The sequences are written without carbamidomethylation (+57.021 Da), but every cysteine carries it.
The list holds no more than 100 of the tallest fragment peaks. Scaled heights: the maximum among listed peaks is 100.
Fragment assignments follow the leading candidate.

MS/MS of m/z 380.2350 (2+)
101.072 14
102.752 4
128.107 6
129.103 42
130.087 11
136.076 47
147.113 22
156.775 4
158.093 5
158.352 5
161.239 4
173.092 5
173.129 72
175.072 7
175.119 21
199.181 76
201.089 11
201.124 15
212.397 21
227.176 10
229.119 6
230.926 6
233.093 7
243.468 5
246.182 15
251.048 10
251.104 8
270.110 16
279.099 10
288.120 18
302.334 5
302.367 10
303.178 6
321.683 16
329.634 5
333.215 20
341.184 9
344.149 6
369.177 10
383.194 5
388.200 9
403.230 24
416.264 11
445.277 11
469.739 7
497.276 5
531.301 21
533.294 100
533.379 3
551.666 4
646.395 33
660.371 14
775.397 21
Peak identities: y5 (533.29), a2 (199.18), y1-18 (129.10), y1 (147.11), y3 (333.22), int AES (288.12), int AES-18 (270.11), y2 (246.18), y1-17 (130.09), b2 (227.18)
Top hit: IIAESVK
ID confidence: 0.45
Not ruled out: ILAESVK (confidence 0.45)
The I/L forms fit the peaks equally well.
Precursor neutral mass: 758.455 Da

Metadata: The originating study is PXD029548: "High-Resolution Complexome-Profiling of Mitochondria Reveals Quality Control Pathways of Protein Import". Origin (species): Saccharomyces cerevisiae. Mitochondria (1 mg) isolated by differential centrifugation, solubilised in 1% digitonin, separated by blue native gradient PAGE, cryo-sliced (300 µm); slices digested and analysed by LC-MS/MS on an Orbitrap Exploris 480. Sample conditions: material: isolated mitochondria; extract: digitonin-solubilised protein complexes, blue native gel slice; fraction: gel slice 113. Proteolysis: trypsin. Spectra were acquired on Orbitrap Exploris 480.